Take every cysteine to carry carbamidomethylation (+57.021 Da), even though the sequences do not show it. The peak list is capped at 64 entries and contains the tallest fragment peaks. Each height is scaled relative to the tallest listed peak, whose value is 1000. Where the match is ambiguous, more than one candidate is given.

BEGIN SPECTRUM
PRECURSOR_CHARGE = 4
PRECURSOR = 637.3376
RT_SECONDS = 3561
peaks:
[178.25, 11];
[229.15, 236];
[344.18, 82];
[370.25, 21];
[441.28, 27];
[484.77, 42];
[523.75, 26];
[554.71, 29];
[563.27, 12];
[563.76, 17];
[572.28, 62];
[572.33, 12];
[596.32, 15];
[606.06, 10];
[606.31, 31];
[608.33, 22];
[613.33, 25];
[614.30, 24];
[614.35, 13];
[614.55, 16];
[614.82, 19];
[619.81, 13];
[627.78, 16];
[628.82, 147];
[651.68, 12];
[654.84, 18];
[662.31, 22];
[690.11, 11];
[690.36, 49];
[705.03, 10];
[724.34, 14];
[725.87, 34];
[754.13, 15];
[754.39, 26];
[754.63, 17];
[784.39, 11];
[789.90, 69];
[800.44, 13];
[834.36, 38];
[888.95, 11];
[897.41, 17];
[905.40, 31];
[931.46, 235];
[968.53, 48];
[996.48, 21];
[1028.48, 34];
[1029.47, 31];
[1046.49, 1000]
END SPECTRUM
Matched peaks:
572.33 → y4
800.44 → y6 +DL
968.53 → y8 +PA
484.77 → y8²⁺
608.33 → y16³⁺
724.34 → b6
654.84 → b11²⁺
690.36 → b12²⁺ +A
725.87 → b13²⁺ +A
789.90 → b14²⁺ +Q
931.46 → b17²⁺ +PAD
What it could be:
#1 RHSVDELRDTVAAQPADLHIRF 90%
Modifications: none | Molecular formula: C110H176N36O34 | Monoisotopic mass: 2545.3150 Da | Precursor mass error: +2.5 ppm | Cleavages seen: 8 of 21 | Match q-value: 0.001 | Organism: Chlamydomonas reinhardtii | Stretches of unproven order: R1-E6, L7-V11, P15-A16, H19-F22

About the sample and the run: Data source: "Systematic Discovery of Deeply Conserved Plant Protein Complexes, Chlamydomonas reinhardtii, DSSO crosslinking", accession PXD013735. Sample origin: Chlamydomonas reinhardtii. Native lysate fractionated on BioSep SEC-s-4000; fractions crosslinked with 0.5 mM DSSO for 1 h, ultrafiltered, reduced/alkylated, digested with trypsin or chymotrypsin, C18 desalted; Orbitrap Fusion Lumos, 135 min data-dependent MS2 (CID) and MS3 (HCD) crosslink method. Sample conditions: run type: fraction series; strain: UTEX 90; material: whole-cell native extract; treatment: DSSO crosslinking (0.5 mM, 1 hour); extract: size exclusion chromatography fraction of native extract; fraction: SEC fraction 15. Protein digestion was performed with chymotrypsin. Instrument: Orbitrap Fusion Lumos, CID.